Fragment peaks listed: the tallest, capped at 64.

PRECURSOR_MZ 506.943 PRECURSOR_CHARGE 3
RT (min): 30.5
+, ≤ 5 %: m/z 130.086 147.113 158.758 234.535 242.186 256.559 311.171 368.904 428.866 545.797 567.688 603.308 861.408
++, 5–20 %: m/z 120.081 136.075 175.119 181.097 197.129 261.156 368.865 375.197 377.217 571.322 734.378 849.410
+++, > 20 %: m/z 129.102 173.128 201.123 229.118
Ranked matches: {"SLVEIKDYPVNNK": "secure"}
Modified residues: none | Chemical formula: C68H111N17O22 | Bonds covered: 8 of 12 | Source protein: Aminopeptidase P (APP, A0A144A2H0)
Fragment ions: 129.10 y1-H2O, 130.09 y1-NH3, 136.08 immonium Y, 147.11 y1, 173.13 a2, 197.13 int PV, 201.12 b2, 229.12 int VE, 242.19 int IK, 261.16 y2, 311.17 int PVN, 375.20 y3, 545.80 y9^2, 571.32 y5, 734.38 y6, 849.41 y7

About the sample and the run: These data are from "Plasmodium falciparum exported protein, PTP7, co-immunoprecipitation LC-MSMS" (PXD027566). The sample originates from Plasmodium falciparum 3D7. Recorded for this sample: material: infected red blood cells, mid-trophozoite stage; genotype: PTP7-GFP endogenous tag; treatment: GFP-Trap pull-down of PTP7-GFP; time: mid-trophozoite stage; medium: RPMI 1640 with human serum and AlbuMAX II, human red blood cells; extract: co-immunoprecipitation eluate (GFP-Trap). Proteolysis: trypsin. Spectra from Q Exactive HF.